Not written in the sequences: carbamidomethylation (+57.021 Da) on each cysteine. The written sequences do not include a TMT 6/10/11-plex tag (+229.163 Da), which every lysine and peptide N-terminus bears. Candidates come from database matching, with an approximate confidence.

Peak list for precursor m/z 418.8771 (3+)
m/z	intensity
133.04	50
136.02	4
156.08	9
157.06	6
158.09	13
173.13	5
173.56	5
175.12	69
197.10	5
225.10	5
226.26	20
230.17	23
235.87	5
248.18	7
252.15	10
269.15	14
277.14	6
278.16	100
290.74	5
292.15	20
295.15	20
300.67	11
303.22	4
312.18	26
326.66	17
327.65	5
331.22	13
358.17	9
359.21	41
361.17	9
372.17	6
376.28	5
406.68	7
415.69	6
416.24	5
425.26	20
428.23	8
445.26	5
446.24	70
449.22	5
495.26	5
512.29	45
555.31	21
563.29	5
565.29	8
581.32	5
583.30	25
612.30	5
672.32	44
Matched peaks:
b2 446.24
y1 175.12
immonium C(cam) 133.04
y4 512.29
y5 672.32
b1 359.21
y2 312.18
b3 583.30
intact tag 230.17
a3 555.31
b3++ 292.15
y2-NH3 295.15
y3 425.26
y1-NH3 158.09
a1 331.22
b3-H2O 565.29
b2-H2O 428.23
b5-H2O++ 406.68
b4++ 372.17
b5++ 415.69
int. SH 225.10
int. SH-CO 197.10
Proposed peptide: ESHCSIHR (very strong)
Modifications: only the fixed ones; Calculated monoisotopic mass: 1253.6138 Da; Error: -3.4 ppm; Matched intensity: 65%; Backbone bonds with an ion: 7 of 7; Protein: Centromere protein M (CENPM, Q9NSP4); Observed mass: 1253.609 Da; Stretches of unproven order: none

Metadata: Taxon: Homo sapiens. Sample conditions: strain: SaOS-2; material: osteosarcoma cells; tmt mix: MST4 overexpression and empty vector control, three replicates each. Proteolysis was carried out with trypsin. Which instrument and fragmentation? Orbitrap Fusion and HCD.